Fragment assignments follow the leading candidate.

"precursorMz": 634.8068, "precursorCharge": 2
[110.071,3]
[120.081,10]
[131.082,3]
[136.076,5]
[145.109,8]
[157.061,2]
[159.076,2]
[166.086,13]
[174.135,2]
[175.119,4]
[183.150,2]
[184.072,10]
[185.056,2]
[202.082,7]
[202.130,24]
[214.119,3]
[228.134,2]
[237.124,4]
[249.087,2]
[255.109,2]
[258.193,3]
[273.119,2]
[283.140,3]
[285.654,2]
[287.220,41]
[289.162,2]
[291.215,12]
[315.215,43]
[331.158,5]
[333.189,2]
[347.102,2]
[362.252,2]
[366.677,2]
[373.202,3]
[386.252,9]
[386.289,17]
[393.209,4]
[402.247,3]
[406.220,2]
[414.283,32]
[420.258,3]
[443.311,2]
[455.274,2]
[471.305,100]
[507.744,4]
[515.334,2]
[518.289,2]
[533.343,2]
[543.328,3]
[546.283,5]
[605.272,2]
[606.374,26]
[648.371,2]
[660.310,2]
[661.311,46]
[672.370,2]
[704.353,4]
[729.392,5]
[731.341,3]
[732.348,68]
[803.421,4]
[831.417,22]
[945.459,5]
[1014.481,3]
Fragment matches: y1 166.086, y2 237.124, b1 258.193, b2 386.252, b3 546.283, b4 661.311, b5 732.348, b6 831.417, b7 945.459, b8-H2O 1014.481, a3 518.289, a5 704.353, a6 803.421, internal-NSA-H2O 255.109, internal-NSA 273.119, internal-C(+57.02)DA 347.102, imm F 120.081, cleaved tag 145.109
Matches:
* (+144.10)-LQC(+57.02)DAVNSAF [99%]
PTMs: an iTRAQ 4-plex tag on the N-terminus and carbamidomethylation on C3
Formula: C51[13C]3H85N14[15N]O18S
Precursor mass error: +0.1 ppm
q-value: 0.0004
Residues whose order the peaks leave open: none

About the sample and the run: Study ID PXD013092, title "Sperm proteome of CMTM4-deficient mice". Species sampled: Mus musculus. Recorded for this sample: material: sperm; itraq mix: Cmtm4 knockout and wild type. Proteins were proteolysed with trypsin. Recorded on Q Exactive.